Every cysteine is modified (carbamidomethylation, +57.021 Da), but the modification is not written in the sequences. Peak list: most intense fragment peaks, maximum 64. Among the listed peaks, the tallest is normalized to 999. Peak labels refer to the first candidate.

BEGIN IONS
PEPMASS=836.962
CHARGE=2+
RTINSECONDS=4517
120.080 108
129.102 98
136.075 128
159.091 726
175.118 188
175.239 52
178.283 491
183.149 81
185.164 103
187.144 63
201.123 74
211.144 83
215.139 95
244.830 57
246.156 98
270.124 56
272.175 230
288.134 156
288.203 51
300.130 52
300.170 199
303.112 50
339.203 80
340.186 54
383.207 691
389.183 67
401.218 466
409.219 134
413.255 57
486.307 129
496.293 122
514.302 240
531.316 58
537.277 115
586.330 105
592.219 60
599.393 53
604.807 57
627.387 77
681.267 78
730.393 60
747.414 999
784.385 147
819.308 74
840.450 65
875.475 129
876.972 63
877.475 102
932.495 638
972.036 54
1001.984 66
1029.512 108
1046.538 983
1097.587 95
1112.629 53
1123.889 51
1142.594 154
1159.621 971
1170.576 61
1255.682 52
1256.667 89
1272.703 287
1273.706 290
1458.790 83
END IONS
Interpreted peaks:
175.12 y1 +R
246.16 y2 +A
409.22 y3 +Y
537.28 y4 +Q
747.41 y6 +PI
875.48 y7 +Q
932.50 y8 +G
1046.54 y9 +N
1159.62 y10 +L
1272.70 y11 +L
1458.79 y12 +W
215.14 b2 +IT
401.22 b3 +W
514.30 b4 +L
627.39 b5 +L
730.39 y6-17
1029.51 y9-17
1142.59 y10-17
1255.68 y11-17
383.21 b3-18
496.29 b4-18
187.14 a2
486.31 a4
599.39 a5
183.15 internal PI-28
211.14 internal PI
270.12 internal TW-18
272.18 internal WL-28
288.13 internal TW
300.13 internal NGQ
300.17 internal WL
339.20 internal QPI
413.26 internal WLL
136.08 imm(Y)
159.09 imm(W)
1273.71 y11+i
Best hit: ITWLLNGQPIQYAR - 99%
Share of listed intensity explained: 79%; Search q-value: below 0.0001; Protein's organism: Homo sapiens; Order not shown by the fragments: I1-T2, P9-I10

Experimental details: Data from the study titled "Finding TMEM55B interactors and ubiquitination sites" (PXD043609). Material from Homo sapiens was analysed. Digestion of the proteins employed trypsin. Acquisition: HCD on Orbitrap Fusion Lumos.